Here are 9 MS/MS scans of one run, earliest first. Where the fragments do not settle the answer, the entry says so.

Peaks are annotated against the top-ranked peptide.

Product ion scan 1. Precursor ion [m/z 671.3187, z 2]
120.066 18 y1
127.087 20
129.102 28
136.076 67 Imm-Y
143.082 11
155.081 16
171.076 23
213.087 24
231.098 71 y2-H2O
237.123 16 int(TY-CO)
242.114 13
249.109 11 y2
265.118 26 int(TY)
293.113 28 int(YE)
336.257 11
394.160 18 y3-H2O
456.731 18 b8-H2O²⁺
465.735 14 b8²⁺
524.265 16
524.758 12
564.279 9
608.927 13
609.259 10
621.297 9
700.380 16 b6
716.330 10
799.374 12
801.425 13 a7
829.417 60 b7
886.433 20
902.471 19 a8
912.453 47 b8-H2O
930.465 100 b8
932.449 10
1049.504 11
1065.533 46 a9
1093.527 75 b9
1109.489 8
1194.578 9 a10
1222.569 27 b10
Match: LSTRNQETYET (0.95)
Mods: none
Precursor error: +1.5 ppm
Precursor neutral mass: 1340.623 Da

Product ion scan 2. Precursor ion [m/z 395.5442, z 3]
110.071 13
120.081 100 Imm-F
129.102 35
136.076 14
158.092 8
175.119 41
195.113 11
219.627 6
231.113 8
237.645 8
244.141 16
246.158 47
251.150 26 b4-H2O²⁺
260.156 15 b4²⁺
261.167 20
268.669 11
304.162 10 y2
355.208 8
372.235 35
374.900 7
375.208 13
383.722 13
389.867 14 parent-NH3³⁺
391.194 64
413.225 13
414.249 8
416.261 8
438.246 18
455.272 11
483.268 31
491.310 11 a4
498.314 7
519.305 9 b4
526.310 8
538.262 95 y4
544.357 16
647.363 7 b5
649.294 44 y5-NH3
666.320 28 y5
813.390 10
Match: KRFSQSFRE (0.75)
Precursor neutral mass: 1183.611 Da

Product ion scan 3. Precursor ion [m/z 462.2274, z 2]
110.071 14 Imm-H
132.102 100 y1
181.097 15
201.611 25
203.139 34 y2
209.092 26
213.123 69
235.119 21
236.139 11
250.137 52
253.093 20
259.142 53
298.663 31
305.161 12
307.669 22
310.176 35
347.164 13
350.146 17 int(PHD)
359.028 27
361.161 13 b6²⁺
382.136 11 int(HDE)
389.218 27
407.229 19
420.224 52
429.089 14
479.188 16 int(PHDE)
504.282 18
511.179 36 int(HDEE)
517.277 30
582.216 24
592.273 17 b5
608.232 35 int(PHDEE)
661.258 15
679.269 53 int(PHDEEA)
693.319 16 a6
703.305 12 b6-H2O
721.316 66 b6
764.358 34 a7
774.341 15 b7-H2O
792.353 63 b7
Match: LPHDEEAL (0.55)
Precursor neutral mass: 922.440 Da

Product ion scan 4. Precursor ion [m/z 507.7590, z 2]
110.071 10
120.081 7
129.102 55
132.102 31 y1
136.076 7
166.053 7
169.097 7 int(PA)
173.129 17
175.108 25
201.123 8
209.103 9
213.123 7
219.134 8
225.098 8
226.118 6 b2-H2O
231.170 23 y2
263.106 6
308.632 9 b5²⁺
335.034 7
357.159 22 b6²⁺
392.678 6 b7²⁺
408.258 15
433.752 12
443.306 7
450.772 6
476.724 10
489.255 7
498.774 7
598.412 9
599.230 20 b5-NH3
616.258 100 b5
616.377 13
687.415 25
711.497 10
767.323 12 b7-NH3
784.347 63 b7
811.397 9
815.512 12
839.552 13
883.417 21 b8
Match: DKEENPAVL (0.85)
Mods: none
Precursor error: +0.5 ppm
Precursor neutral mass: 1013.503 Da

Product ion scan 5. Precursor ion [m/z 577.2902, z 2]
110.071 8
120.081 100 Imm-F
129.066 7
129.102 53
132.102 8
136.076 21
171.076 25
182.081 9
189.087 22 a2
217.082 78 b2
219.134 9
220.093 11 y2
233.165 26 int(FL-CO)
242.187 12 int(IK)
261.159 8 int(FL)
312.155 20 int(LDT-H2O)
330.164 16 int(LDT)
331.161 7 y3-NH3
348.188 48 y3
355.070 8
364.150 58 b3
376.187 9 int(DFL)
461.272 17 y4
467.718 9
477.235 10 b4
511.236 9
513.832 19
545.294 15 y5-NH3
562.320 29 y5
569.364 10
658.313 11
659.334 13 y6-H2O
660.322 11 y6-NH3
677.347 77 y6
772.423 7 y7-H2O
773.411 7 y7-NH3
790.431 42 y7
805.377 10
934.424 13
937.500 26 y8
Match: TDFLDTIKSN (0.99)
Mods: none
Precursor error: -0.4 ppm
Precursor neutral mass: 1152.566 Da

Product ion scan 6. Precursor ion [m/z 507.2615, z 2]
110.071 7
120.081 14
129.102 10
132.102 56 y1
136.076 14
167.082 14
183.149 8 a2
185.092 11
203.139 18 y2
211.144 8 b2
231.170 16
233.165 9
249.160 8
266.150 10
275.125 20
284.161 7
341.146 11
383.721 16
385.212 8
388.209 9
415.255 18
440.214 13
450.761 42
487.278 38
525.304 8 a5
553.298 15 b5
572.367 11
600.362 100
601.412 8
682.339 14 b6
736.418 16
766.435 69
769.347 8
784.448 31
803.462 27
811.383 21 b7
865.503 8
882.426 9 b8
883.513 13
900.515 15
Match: LPENVEEAI (0.90)
Mods: none
Precursor error: +0.7 ppm
Precursor neutral mass: 1012.508 Da
Further peaks fit a co-eluting peptide: HHLVIPSVL, 2+, precursor 507.81. Ions: y2 231.170, b2 275.125, b3 388.209, y4 415.255, b4 487.278, b5 600.362, b7 784.448, b8 883.513

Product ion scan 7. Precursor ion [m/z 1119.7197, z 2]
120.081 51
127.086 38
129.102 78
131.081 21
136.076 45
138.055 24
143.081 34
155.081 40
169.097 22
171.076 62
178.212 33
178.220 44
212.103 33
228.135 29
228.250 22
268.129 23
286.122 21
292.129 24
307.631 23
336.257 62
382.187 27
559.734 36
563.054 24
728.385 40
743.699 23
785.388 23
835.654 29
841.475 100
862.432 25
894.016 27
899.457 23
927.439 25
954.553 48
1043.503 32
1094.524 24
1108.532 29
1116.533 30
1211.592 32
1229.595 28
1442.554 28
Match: no peptide assigned
Precursor neutral mass: 2237.425 Da

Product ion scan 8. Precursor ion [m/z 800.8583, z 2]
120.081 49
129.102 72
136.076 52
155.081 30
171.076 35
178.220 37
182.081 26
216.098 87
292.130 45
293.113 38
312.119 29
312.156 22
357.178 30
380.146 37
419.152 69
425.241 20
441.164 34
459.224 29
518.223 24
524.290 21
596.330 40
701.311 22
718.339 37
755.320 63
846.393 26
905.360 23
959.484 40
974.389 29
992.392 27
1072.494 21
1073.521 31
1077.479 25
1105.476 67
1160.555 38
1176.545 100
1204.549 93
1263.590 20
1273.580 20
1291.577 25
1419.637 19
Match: not identified
Precursor neutral mass: 1599.702 Da

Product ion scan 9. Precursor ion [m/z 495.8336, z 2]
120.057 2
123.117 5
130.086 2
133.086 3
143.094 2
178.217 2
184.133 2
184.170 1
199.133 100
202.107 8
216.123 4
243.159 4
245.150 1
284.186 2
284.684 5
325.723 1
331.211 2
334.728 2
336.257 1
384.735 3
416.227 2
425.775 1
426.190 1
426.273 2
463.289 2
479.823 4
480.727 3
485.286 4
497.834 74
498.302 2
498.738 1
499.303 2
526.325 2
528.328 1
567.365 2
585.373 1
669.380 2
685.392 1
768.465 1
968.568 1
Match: unidentified
Precursor neutral mass: 989.653 Da

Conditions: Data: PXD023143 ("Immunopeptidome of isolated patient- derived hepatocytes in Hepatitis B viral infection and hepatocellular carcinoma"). The biological source of the sample is Homo sapiens. The sample: extract: HLA-I bound peptides (immunoprecipitation). Digestion protocol: none (no protease). Mass spectrometer Orbitrap Fusion Lumos, fragmentation HCD.